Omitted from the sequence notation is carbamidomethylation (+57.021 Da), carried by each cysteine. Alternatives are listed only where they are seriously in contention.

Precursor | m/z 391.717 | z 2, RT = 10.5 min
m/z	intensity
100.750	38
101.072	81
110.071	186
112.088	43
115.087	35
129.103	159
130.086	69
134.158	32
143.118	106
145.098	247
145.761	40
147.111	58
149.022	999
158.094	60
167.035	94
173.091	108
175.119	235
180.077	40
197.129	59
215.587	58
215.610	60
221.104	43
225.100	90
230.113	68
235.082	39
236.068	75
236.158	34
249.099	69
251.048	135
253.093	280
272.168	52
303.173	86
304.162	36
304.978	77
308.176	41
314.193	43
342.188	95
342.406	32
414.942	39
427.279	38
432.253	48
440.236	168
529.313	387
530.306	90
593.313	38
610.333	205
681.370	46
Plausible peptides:
1) TAGIHQR [99%]
Mods: none
Chemical formula: C32H55N13O10
Theoretical neutral mass: 781.4195 Da
Cleavages seen: 6 of 6
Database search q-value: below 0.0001
Precursor neutral mass: 781.419 Da
Residues the ladder does not order: none
Interpreted peaks: H immonium 110.07, R-NH3 immonium 112.09, a2 145.10, y1-NH3 158.09, b2 173.09, y1 175.12, b3 230.11, y2 303.17, y3 440.24, y5-NH3 593.31, y5 610.33, y6 681.37

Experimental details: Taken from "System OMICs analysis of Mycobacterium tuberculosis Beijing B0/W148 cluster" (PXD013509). This one is from Mycobacterium tuberculosis. Recorded for this sample: material: cells; medium: Middlebrook 7H9 with OADC; extract: whole-cell lysate, in-gel trypsin digest. The peptides result from digestion with trypsin. Mass spectrometer: Q Exactive.